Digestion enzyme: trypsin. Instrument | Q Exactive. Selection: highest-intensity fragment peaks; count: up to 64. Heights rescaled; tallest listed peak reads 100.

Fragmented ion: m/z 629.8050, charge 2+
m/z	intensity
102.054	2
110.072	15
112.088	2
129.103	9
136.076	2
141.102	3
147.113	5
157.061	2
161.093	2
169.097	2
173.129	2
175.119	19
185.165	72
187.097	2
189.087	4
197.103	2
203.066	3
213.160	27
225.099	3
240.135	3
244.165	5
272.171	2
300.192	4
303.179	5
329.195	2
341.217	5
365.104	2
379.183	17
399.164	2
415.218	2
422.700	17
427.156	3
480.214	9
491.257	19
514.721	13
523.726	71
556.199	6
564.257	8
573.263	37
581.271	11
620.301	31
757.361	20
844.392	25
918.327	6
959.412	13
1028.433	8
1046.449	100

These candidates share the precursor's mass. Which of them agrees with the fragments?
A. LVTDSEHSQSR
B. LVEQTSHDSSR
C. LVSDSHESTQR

It's C: LVSDSHESTQR. b and y ion matches: 5 for A, 5 for B and 16 for C.

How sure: firm, 99%
Assigned peaks: 102.054 is Imm-E | 110.072 is Imm-H | 112.088 is Imm-R-NH3 | 161.093 is int. ST-CO | 175.119 is y1 | 185.165 is a2 | 189.087 is int. ST | 197.103 is int. SH-CO | 203.066 is int. SD | 213.160 is b2 | 225.099 is int. SH | 300.192 is b3 | 303.179 is y2 | 379.183 is y6++ | 415.218 is b4 | 422.700 is y7++ | 427.156 is int. SDSH | 480.214 is y8++ | 491.257 is y4 | 514.721 is y9-H2O++ | 523.726 is y9++ | 564.257 is y10-H2O++ | 573.263 is y10++ | 620.301 is y5 | 757.361 is y6 | 844.392 is y7 | 959.412 is y8 | 1028.433 is y9-H2O | 1046.449 is y9